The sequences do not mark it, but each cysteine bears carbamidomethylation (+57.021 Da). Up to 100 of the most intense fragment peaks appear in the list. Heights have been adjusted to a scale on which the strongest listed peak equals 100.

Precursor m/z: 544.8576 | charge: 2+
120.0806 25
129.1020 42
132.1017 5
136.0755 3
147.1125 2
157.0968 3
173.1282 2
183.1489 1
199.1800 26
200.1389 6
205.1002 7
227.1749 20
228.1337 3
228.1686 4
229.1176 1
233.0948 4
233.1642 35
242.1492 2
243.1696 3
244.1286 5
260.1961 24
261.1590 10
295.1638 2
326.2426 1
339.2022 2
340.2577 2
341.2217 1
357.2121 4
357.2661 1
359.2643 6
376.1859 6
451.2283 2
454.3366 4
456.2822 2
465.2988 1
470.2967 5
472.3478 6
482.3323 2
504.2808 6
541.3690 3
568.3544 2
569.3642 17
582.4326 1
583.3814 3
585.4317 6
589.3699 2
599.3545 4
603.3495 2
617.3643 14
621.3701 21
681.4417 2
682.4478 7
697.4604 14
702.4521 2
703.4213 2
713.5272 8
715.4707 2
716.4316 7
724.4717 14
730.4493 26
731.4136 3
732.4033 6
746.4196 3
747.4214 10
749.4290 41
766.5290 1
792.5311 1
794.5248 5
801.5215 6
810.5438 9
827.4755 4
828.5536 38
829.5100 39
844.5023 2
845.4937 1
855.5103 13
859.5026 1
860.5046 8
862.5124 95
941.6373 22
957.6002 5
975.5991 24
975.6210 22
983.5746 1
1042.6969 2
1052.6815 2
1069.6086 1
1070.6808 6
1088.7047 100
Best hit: FLDKILVKL 99%
Elemental formula: C54H93N11O12; Monoisotopic mass: 1087.7005 Da; Precursor mass error: +0.1 ppm; Explained intensity: 46%; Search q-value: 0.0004; From protein: 1-phosphatidylinositol 4,5-bisphosphate phosphodiesterase beta-2 (PLCB2, Q00722); Precursor neutral mass: 1087.701 Da; Residues whose order the peaks leave open: none
Annotated peaks: 120.0806: imm F; 132.1017: y1; 233.1642: a2; 243.1696: y2-17; 244.1286: b4-17^2; 260.1961: y2; 261.1590: b2; 326.2426: ILV internal; 357.2121: b6-17^2; 357.2661: y6^2; 359.2643: y3; 376.1859: b3; 454.3366: y4-18; 470.2967: LDKI internal; 472.3478: y4; 504.2808: b4; 585.4317: y5; 589.3699: a5; 599.3545: b5-18; 617.3643: b5; 702.4521: a6; 713.5272: y6; 730.4493: b6; 801.5215: a7; 810.5438: y7-18; 828.5536: y7; 829.5100: b7; 941.6373: y8; 1088.7047: p

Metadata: Experimental condition: organism: Homo sapiens infected with Mycobacterium bovis BCG; strain: THP-1; material: macrophage-like cells (PMA-differentiated); treatment: infection with BCG-GFP; extract: HLA class I-bound peptides (W6/32 immunoprecipitation); fraction: pooled odd HPLC fractions. There was no protease digestion in this experiment. Analysis was carried out on Orbitrap Fusion Lumos.